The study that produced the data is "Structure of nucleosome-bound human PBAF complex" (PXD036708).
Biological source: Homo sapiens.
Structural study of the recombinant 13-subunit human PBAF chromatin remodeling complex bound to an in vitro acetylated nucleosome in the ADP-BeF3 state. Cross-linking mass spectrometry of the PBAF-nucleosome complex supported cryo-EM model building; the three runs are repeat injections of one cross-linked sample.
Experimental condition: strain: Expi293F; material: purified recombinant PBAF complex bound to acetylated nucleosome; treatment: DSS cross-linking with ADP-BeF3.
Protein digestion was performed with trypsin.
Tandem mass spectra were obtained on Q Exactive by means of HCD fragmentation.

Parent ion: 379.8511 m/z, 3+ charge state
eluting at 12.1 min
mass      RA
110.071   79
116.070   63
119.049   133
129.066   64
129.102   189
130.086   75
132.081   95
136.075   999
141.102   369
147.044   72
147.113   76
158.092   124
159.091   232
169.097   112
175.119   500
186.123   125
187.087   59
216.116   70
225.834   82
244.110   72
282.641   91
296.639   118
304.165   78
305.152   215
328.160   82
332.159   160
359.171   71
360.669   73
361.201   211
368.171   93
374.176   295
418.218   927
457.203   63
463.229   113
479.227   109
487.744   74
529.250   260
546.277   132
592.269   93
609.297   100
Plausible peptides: {"YK[+57.0215]NEQGWR": "55%", "[+57.0215]-YKNEQGWR": "15%", "other": "30%"}
Same sequence; the site is what is uncertain.
Observed mass: 1136.531 Da
Labelled peaks (best match): 136.075 -> immonium Y, 158.092 -> y(1)-17, 159.091 -> immonium W, 175.119 -> y(1), 296.639 -> b(4)^2, 332.159 -> b(2)-17, 360.669 -> b(5)^2, 361.201 -> y(2), 374.176 -> precursor-17^3, 418.218 -> y(3), 463.229 -> b(3), 479.227 -> y(7)-17^2, 487.744 -> y(7)^2, 529.250 -> y(4)-17, 546.277 -> y(4), 592.269 -> b(4)